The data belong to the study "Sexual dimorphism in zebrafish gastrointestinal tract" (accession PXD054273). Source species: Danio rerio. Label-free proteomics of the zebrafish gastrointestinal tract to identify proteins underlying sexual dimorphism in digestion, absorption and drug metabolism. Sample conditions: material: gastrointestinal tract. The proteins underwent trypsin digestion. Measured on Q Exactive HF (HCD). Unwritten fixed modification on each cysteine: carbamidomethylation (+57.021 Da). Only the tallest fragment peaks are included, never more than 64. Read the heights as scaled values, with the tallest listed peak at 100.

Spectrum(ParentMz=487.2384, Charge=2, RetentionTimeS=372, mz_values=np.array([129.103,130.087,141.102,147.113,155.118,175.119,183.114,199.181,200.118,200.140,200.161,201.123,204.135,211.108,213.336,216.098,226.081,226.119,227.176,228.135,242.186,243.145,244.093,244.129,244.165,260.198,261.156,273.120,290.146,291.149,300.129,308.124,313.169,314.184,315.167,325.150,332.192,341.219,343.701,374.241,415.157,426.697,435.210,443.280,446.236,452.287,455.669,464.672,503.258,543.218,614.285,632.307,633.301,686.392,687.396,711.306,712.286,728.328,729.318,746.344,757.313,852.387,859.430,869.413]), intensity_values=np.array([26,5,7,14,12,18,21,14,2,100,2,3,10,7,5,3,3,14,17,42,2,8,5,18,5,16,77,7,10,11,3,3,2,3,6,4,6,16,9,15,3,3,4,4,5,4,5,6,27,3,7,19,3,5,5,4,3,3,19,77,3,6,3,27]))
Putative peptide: NLNEGNQGK
Confidence: high, 99%
Elemental formula: C38H64N14O16; Precursor error: -0.2 ppm; Intensity explained: 50%; Cleavages seen: 8 of 8; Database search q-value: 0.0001; Organism: Danio rerio; Measured neutral mass: 972.462 Da
Explained peaks: 147.113 is y1+ +K; 204.135 is y2+ +G; 332.192 is y3+ +Q; 446.236 is y4+ +N; 503.258 is y5+ +G; 632.307 is y6+ +E; 746.344 is y7+ +N; 859.430 is y8+ +L; 228.135 is b2+ +NL; 129.103 is y1-H2O+; 130.087 is y1-NH3+; 315.167 is y3-NH3+; 614.285 is y6-H2O+; 728.328 is y7-H2O+; 729.318 is y7-NH3+; 211.108 is b2-NH3+; 325.150 is b3-NH3+; 200.140 is a2+; 314.184 is a3+; 216.098 is internal-NE-CO; 226.081 is internal-NE-H2O; 244.093 is internal-NE; 300.129 is internal-GNQ; 415.157 is internal-NEGN